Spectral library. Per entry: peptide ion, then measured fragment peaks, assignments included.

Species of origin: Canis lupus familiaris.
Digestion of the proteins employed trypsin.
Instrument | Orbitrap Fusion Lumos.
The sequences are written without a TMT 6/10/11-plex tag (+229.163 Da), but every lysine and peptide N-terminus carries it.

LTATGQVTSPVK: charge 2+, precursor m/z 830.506
(135.929,132)
(147.954,157)
(147.963,159)
(147.973,308)
(147.982,160)
(147.992,146)
(173.149,112)
(230.170,999) (whole tag)
(233.128,120)
(261.123,203)
(267.098,178)
(285.108,151)
(315.259,245) (a1+)
(342.129,127)
(343.254,475) (b1+)
(344.160,312)
(362.171,193)
(376.276,784) (y1+)
(444.302,279) (b2+)
(515.338,235) (b3+)
(572.398,610) (y3+)
(616.386,258) (b4+)
(659.431,274) (y4+)
(673.411,136) (b5+)
(690.435,109)
(726.425,119)
(760.479,407) (y5+)
(773.475,137) (a6+)
(801.467,465) (b6+)
(859.548,178) (y6+)
(863.492,122)
(900.536,175) (b7+)
(1001.588,175) (b8+)
(1044.625,112) (y8+)
(1070.606,141) (b9-H2O+)
(1088.609,202) (b9+)
(1145.678,155) (y9+)
(1317.752,107) (y11+)
(1430.847,136)
(1504.891,240)
Certainty: firm

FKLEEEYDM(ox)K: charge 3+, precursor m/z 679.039
(173.149,34)
(230.170,247) (whole tag)
(301.244,34)
(359.213,40)
(367.751,41) (b2++)
(376.276,104) (y1+)
(377.238,34) (b1+)
(424.294,30) (b3++)
(459.313,184) (y2-CH4SO+)
(473.329,91)
(523.311,30) (y2+)
(657.372,52)
(737.403,64) (y4-CH4SO+)
(819.586,33) (a3+)
(866.445,36) (y5-CH4SO+)
(906.991,36)
(976.623,156) (b4+)
(995.489,46) (y6-CH4SO+)
(1077.672,46) (a5+)
(1105.667,111) (b5+)
(1124.532,39) (y7-CH4SO+)
(1147.673,77)
(1206.715,108) (a6+)
(1234.709,198) (b6+)
(1237.620,33) (y8-CH4SO+)
(1356.870,340)
(1357.684,33)
(1369.779,84) (a7+)
(1397.776,45) (b7+)
(1484.804,51) (a8+)
(1512.798,231) (b8+)
(1656.856,46)
(1662.866,44)
(1741.943,41)
(1813.979,162)
(1880.989,53)
(1899.088,35)
(1953.094,75)
(1971.106,999)
(2020.085,32)
Certainty: firm

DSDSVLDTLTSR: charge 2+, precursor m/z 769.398
(175.118,289) (y1+)
(186.152,60)
(229.117,71) (int LD)
(230.169,347) (whole tag)
(245.123,80) (y2-NH3+)
(262.151,60) (y2+)
(273.211,55)
(330.166,59) (int LDT)
(345.196,249) (b1+)
(346.171,121) (y3-NH3+)
(363.198,58) (y3+)
(376.274,62)
(443.280,92)
(533.303,147)
(547.255,599) (b3+)
(577.330,999) (y5+)
(616.279,57) (b4-H2O+)
(634.287,250) (b4+)
(670.408,86)
(692.355,95) (y6+)
(705.360,169) (a5+)
(715.345,90) (b5-H2O+)
(733.357,471) (b5+)
(747.387,163)
(805.440,67) (y7+)
(846.439,150) (b6+)
(961.467,734) (b7+)
(991.540,458) (y9+)
(1018.494,114)
(1044.505,113) (b8-H2O+)
(1062.514,193) (b8+)
(1175.595,83) (b9+)
(1193.597,266) (y11+)
(1276.647,76) (b10+)
(1308.624,80)
(1365.655,129)
(1379.673,66)
(1380.662,170)
(1382.672,334)
(1519.775,253)
Certainty: firm

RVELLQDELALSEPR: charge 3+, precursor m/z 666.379
(175.119,210) (y1+)
(213.087,63)
(230.170,139) (whole tag)
(255.145,248) (y2-NH3+)
(272.171,999) (y2+)
(293.698,84)
(364.236,82) (b4++)
(376.276,87)
(398.168,79)
(420.779,105) (b5++)
(488.246,177) (y4+)
(501.326,65)
(529.318,154)
(533.805,70) (b7-NH3++)
(597.355,190) (b3-NH3+)
(601.330,235) (y5+)
(609.307,168)
(614.383,319) (b3+)
(638.385,96)
(649.889,62)
(672.368,399) (y6+)
(699.471,143) (a4+)
(710.441,171) (b4-NH3+)
(722.393,265)
(727.466,66) (b4+)
(785.450,229) (y7+)
(812.556,258) (a5+)
(823.527,80) (b5-NH3+)
(840.553,105) (b5+)
(914.495,193) (y8+)
(968.609,200) (b6+)
(1029.520,157) (y9+)
(1083.636,965) (b7+)
(1157.573,68) (y10+)
(1184.684,154) (a8+)
(1212.680,759) (b8+)
(1325.764,219) (b9+)
(1396.803,240) (b10+)
(1578.904,64) (b12-H2O+)
(1843.020,81)
Certainty: firm